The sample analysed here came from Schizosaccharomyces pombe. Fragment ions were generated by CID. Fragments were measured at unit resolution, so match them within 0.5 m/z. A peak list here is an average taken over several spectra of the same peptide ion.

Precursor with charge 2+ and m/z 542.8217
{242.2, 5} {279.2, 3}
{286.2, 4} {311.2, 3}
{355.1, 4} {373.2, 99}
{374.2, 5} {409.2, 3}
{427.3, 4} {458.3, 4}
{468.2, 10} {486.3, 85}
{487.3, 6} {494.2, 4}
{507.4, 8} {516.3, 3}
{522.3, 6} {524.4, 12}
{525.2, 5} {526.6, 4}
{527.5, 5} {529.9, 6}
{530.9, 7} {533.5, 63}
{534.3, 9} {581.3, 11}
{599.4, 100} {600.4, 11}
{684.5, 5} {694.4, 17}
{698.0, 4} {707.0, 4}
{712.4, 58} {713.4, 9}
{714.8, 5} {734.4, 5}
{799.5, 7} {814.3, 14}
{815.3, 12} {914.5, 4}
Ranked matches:
  LGDSLLIPTR (confident)
Modified residues: none
Molecular formula: C48H85N13O15
Theoretical neutral mass: 1083.6288 Da
Protein match: Bifunctional purine biosynthetic protein ADE1 (ade1, P20772)
Residues: 652-661
Fragment ions: 286.2 -> b3, 373.2 -> y3 or b4, 468.2 -> b5-H2O, 486.3 -> y4 or b5, 533.5 -> p-H2O 2+, 581.3 -> b6-H2O, 599.4 -> y5, 600.4 -> y5 isotope, 684.5 -> a7, 694.4 -> b7-H2O, 712.4 -> y6 or b7, 799.5 -> y7, 914.5 -> y8